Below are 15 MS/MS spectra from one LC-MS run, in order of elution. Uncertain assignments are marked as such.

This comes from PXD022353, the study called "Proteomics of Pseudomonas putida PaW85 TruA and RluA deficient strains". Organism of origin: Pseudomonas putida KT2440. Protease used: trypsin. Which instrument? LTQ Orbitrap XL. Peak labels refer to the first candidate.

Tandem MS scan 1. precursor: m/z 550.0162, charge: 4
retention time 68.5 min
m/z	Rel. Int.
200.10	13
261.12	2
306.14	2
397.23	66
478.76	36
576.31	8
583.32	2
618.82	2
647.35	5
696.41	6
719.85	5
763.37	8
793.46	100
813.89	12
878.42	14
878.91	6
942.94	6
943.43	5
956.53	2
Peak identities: 618.82 is y9(2+), 719.85 is y11(2+) +SD, 763.37 is y12(2+) +S, 813.89 is y13(2+) +T, 878.42 is y14(2+) +E, 942.94 is y15(2+) +E, 200.10 is b2 +AQ
Ranked matches:
1. AQIEETSSDYDREKLQER [strong, 90%]
Bonds covered: 7 of 17 | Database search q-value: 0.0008 | Species: Pseudomonas putida
Further peaks fit a co-eluting peptide: AAYPLEHVAK (2+, m/z 549.80): 306.14 is b3, 583.32 is y5, 696.41 is y6, 793.46 is y7, 956.53 is y8

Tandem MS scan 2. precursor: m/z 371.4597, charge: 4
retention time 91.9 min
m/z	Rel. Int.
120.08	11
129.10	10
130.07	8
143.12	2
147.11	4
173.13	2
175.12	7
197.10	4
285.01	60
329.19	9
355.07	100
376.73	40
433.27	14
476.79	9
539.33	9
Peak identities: 175.12 is y1 +R, 329.19 is y3 +PG, 539.33 is y5 +PL, 376.73 is y7(2+) +GR, 433.27 is y8(2+) +L, 476.79 is y9(2+) +S
Ranked matches:
1. KTWDSLGRPLPGR [very strong, 99%]
Bonds covered: 6 of 12 | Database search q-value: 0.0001 | Species: Pseudomonas putida

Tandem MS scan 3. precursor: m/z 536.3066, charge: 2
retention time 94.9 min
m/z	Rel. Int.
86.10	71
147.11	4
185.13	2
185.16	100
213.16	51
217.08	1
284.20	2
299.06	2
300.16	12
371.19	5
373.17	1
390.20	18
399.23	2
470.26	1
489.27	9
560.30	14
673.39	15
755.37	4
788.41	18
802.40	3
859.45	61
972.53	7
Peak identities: 147.11 is y1 +K, 390.20 is y3 +NE, 489.27 is y4 +V, 560.30 is y5 +A, 673.39 is y6 +L, 788.41 is y7 +D, 859.45 is y8 +A, 972.53 is y9 +L, 213.16 is b2 +VL, 284.20 is b3 +A, 399.23 is b4 +D, 373.17 is y3-NH3, 185.16 is a2, 185.13 is int. LA, 300.16 is int. LAD, 371.19 is int. ADLA, 86.10 is immonium L/I
Ranked matches:
1. VLADLAVNEK [very strong, 99%]
Bonds covered: 8 of 9 | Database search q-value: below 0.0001 | Species: Pseudomonas putida

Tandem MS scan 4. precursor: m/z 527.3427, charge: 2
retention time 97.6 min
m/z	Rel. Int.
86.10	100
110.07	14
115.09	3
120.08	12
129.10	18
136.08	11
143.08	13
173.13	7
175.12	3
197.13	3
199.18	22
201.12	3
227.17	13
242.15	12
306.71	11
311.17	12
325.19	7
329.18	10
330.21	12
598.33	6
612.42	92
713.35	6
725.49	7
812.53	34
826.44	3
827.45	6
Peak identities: 612.42 is y5, 306.71 is y5(2+), 725.49 is y6 +L, 812.53 is y7 +S, 143.08 is b2 +AA, 242.15 is b3 +V, 329.18 is b4 +S, 129.10 is y1-H2O, 311.17 is b4-H2O, 115.09 is a2, 173.13 is int. SL-CO, 197.13 is int. PV, 201.12 is int. SL, 86.10 is immonium L/I
Ranked matches:
1. AAVSLPVIRK [strong, 90%]
Bonds covered: 4 of 9 | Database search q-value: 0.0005 | Species: Pseudomonas putida

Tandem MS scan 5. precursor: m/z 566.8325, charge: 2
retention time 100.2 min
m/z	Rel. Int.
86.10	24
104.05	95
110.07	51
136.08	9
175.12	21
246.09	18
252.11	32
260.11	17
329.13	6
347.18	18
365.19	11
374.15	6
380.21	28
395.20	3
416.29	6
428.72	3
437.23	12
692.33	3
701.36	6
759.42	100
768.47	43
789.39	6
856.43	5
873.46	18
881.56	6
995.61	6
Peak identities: 175.12 is y1 +R, 768.47 is y7, 881.56 is y8 +I, 995.61 is y9 +N, 252.11 is b2 +HN, 365.19 is b3 +I, 347.18 is b3-H2O, 86.10 is immonium L/I, 110.07 is immonium H
Ranked matches:
1. HNIPVLGINR [strong, 90%]
Bonds covered: 4 of 9 | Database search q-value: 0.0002 | Species: Pseudomonas putida

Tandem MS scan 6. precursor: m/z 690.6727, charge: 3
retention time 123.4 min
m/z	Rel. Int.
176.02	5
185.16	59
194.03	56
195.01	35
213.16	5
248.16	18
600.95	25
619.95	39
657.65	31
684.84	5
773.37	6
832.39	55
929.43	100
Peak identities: 248.16 is y2 +TK, 773.37 is y6, 832.39 is y13(2+), 600.95 is y14(3+) +H, 929.43 is y15(2+) +G, 619.95 is y15(3+), 657.65 is y16(3+) +L, 213.16 is b2 +VL, 684.84 is b12(2+), 185.16 is a2
Ranked matches:
1. VLGHYRPQSC[+57.0215]VAFC[+57.0215]FTK [strong, 90%]
Bonds covered: 7 of 16 | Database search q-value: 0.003 | Species: Pseudomonas putida

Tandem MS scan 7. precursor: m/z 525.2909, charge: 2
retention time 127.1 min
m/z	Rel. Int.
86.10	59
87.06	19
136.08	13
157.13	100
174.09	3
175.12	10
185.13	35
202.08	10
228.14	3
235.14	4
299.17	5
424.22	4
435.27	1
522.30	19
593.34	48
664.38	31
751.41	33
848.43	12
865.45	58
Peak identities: 175.12 is y1 +R, 435.27 is y3 +FL, 522.30 is y4 +S, 593.34 is y5 +A, 664.38 is y6 +A, 751.41 is y7 +S, 865.45 is y8 +N, 185.13 is b2 +AL, 299.17 is b3 +N, 848.43 is y8-NH3, 424.22 is y8-H2O(2+), 157.13 is a2, 174.09 is int. NS-CO, 202.08 is int. NS, 228.14 is int. LN, 86.10 is immonium L/I, 87.06 is immonium N
Ranked matches:
1. ALNSAASFLR [very strong, 99%]
Bonds covered: 7 of 9 | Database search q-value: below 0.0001 | Species: Pseudomonas putida

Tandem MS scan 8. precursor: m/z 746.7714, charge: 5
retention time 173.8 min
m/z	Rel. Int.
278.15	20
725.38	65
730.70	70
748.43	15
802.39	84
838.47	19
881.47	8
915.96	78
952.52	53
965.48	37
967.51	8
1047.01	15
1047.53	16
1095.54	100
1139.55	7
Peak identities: 278.15 is y2 +MK, 802.39 is y14(2+), 915.96 is y16(2+) +NI, 965.48 is y17(2+) +V, 1047.01 is y18(2+) +Y, 1095.54 is y19(2+) +P, 730.70 is y19(3+), 881.47 is b8, 952.52 is b9 +A
Ranked matches:
1. LNPEKDALAIEGSDSPYVNILVARPDNKDSDDMK [weak, 60%]

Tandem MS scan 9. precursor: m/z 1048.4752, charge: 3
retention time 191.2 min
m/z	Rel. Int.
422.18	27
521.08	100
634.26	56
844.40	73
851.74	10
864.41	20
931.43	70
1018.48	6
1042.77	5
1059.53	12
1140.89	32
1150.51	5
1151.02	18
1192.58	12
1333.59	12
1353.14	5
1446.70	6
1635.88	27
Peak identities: 422.18 is y3 +SC[+57.0215]R, 634.26 is y5 +PD, 844.40 is y7 +PI, 931.43 is y8 +S, 1059.53 is y9 +K, 1018.48 is b8, 1333.59 is b10 +WE, 1446.70 is b11 +L, 1150.51 is b18(2+)
Ranked matches:
1. IFDDRELEWELMDDNYKSPIPDSC[+57.0215]R [strong, 90%]
Bonds covered: 8 of 24 | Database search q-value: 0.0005 | Species: Pseudomonas putida

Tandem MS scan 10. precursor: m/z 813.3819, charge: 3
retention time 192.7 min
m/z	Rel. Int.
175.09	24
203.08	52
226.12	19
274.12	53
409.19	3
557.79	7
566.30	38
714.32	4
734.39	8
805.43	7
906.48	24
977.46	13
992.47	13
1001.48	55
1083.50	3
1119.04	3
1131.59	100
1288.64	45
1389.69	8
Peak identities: 977.46 is y8, 1288.64 is y11 +PTI, 1389.69 is y12 +T, 1001.48 is y18(2+), 203.08 is b2 +AM, 274.12 is b3 +A, 992.47 is y18-H2O(2+), 175.09 is a2
Ranked matches:
1. AMAYPASGYHTPTIGWMADLER [strong, 90%]
Bonds covered: 6 of 21 | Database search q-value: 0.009 | Species: Pseudomonas putida

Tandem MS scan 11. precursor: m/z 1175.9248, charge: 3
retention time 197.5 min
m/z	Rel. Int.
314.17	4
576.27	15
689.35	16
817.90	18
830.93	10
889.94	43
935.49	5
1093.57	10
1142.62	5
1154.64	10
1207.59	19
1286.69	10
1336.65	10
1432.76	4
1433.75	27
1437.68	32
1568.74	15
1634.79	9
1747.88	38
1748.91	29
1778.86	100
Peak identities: 576.27 is y5, 689.35 is y6 +I, 935.49 is y8 +FV, 1093.57 is y10 +GT, 1207.59 is y11 +N, 1336.65 is y12 +E, 1437.68 is y13 +T, 1568.74 is y14 +M, 1778.86 is y16 +PL, 889.94 is y16(2+), 1154.64 is b10, 1634.79 is b14, 817.90 is b14(2+), 1747.88 is b15 +I
Ranked matches:
1. AIKDIKEQEVYMGEIPLMTENGTFVINGTER [strong, 90%]
Bonds covered: 11 of 30 | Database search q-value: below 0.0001 | Species: Pseudomonas putida

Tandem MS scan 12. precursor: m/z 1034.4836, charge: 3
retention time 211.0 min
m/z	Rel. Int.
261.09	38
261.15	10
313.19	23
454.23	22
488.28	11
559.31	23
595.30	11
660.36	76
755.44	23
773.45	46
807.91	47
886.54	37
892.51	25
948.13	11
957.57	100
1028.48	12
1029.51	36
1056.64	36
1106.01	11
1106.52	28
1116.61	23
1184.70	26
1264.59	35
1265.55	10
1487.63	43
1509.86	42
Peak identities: 595.30 is y4, 892.51 is y7 +ALL, 1116.61 is y9 +SH, 807.91 is y13(2+), 1106.01 is y18(2+), 1264.59 is y21(2+) +STE, 261.09 is b2 +ME, 1028.48 is b9, 1487.63 is b13
Ranked matches:
1. MELSLSTEHQDSEPC[+57.0215]QLSHALLAYWR [strong, 90%]
Bonds covered: 8 of 25 | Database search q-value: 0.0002 | Species: Pseudomonas putida

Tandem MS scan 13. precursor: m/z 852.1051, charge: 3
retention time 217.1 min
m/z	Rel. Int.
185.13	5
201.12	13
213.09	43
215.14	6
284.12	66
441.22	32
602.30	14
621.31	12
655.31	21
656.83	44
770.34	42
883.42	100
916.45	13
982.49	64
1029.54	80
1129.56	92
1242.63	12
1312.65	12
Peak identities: 441.22 is y3 +HER, 655.31 is y5 +VD, 770.34 is y6 +D, 883.42 is y7 +I, 982.49 is y8 +V, 1129.56 is y9 +F, 1242.63 is y10 +L, 201.12 is b2 +SL, 916.45 is b10, 1029.54 is b11 +L, 621.31 is b13(2+) +PD, 1312.65 is b14 +A, 656.83 is b14(2+), 185.13 is int. AL, 213.09 is int. PD, 284.12 is int. PDA
Ranked matches:
1. SLGGIKDMGGLPDALFVIDVDHER [strong, 90%]
Bonds covered: 11 of 23 | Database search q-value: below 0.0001 | Species: Pseudomonas putida

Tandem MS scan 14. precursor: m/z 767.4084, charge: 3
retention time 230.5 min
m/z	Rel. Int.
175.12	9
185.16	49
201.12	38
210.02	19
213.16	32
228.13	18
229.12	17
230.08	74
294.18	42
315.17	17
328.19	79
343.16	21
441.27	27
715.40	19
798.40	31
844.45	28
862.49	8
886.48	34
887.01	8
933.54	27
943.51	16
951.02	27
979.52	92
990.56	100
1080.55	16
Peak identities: 294.18 is y2 +FK, 862.49 is y7, 933.54 is y8 +A, 990.56 is y9 +G, 886.48 is y16(2+), 951.02 is y17(2+) +E, 979.52 is y18(2+) +G, 230.08 is b3 +GGD, 343.16 is b4 +L, 798.40 is b8, 1080.55 is b11 +PGQ, 315.17 is a4, 185.16 is int. VI-CO, 201.12 is int. DL-CO, 213.16 is int. VI, 228.13 is int. QV, 229.12 is int. DL
Ranked matches:
1. GGDLGEIRPGQMVGAIDQVIFK [strong, 90%]
Bonds covered: 10 of 21 | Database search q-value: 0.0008 | Species: Pseudomonas putida

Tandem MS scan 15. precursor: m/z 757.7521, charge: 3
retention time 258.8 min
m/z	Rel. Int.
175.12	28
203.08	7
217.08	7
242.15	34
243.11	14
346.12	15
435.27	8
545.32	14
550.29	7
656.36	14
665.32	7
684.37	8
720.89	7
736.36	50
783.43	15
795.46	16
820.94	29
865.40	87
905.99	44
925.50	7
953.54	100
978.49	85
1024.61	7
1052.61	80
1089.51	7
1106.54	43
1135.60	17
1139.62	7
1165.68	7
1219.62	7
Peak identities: 175.12 is y1 +R, 435.27 is y3 +FL, 550.29 is y4 +D, 665.32 is y5 +D, 736.36 is y6 +A, 865.40 is y7 +E, 978.49 is y8 +L, 1106.54 is y9 +Q, 1219.62 is y10 +L, 684.37 is b6, 783.43 is b7 +V, 953.54 is b9 +LG, 1052.61 is b10 +V, 1089.51 is y9-NH3, 1024.61 is a10, 242.15 is int. LQ
Ranked matches:
1. LRELGDVLGVLQLEADDFLR [very strong, 99%]
Bonds covered: 12 of 19 | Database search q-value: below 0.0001 | Species: Pseudomonas putida